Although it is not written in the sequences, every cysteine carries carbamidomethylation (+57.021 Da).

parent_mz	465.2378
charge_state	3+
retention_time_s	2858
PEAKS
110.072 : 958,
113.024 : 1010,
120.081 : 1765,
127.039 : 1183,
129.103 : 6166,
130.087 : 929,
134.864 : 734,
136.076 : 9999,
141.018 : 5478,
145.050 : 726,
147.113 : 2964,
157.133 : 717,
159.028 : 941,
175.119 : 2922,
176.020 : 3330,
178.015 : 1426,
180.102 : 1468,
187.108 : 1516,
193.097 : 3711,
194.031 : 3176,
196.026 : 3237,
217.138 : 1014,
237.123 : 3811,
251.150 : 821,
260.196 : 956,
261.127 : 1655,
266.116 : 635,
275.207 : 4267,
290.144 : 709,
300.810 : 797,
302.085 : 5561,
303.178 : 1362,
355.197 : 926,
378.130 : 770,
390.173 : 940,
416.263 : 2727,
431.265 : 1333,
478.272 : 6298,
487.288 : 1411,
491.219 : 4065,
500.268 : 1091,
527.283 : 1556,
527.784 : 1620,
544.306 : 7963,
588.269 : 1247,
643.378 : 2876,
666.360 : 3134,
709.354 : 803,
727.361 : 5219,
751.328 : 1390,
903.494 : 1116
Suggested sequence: IM(ox)ETPYVGPDKK (confident, 99%)
Modifications: oxidation on M2
Molecular formula: C62H100N14O20S
Monoisotopic mass: 1392.6959 Da
Explained intensity: 42%
Backbone bonds with an ion: 9 of 11
Source protein: Probable endonuclease 4 (nfo, A0A3Q8CM03)
Location: 256-267
Organism: Liquorilactobacillus hordei
Precursor neutral mass: 1392.692 Da
Annotated peaks: imm(Y) = 136.076, y5 = 544.306, y1-H2O = 129.103, y2 = 275.207, b4 = 491.219, y1 = 147.113, y6 = 643.378, b2 = 261.127, y5-NH3 = 527.283, y3-NH3 2+ = 187.108, y4 = 487.288, b6 = 751.328, b5 = 588.269, y8 = 903.494, b3 = 390.173, y1-NH3 = 130.087, int M(ox)ET = 378.130

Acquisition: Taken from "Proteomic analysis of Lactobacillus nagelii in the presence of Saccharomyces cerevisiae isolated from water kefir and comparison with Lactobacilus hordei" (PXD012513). Experimental condition: organism: Liquorilactobacillus hordei; strain: TMW 1.1822; material: whole culture cells; treatment: none (single culture); time: 10 hour; medium: water kefir medium. Proteolysis was carried out with trypsin. Data were collected with HCD fragmentation on Q Exactive HF.